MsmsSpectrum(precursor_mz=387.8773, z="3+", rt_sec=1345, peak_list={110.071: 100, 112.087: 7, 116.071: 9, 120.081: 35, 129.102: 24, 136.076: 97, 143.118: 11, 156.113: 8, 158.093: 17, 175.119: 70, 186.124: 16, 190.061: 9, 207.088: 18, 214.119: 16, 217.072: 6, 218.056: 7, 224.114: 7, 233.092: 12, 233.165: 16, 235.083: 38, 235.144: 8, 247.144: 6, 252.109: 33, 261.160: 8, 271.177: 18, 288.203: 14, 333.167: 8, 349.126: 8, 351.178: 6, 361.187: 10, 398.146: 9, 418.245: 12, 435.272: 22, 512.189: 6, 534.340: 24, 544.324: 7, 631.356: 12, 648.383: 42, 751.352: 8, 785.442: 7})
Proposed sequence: VYNHNVFLR - tentative, 50% or VYNHNVFIR - tentative, 50%
Leucine and isoleucine cannot be told apart here.
Assigned peaks, taking the likeliest candidate: Imm-H 110.071 | Imm-Y 136.076 | y_1+ 175.119 | y_5+ 648.383 | Imm-F 120.081 | internal-NH 252.109 | y_4+ 534.340 | y_3+ 435.272 | y_2-NH3+ 271.177 | y_1-NH3+ 158.093 | internal-NV-CO 186.124 | internal-NV 214.119 | internal-FL-CO 233.165 | y_2+ 288.203 | y_3-NH3+ 418.245 | y_5-NH3+ 631.356 | internal-NVF 361.187 | internal-FL 261.160 | a_2+ 235.144 | y_6+ 785.442 | Imm-R-NH3 112.087 | internal-NH-CO 224.114 | internal-HNV 351.178 | internal-VF 247.144

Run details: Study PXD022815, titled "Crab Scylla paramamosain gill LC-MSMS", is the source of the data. The sample is from Scylla paramamosain. Proteins were proteolysed with trypsin. Fragment spectra were generated by HCD and measured on Orbitrap Fusion Lumos.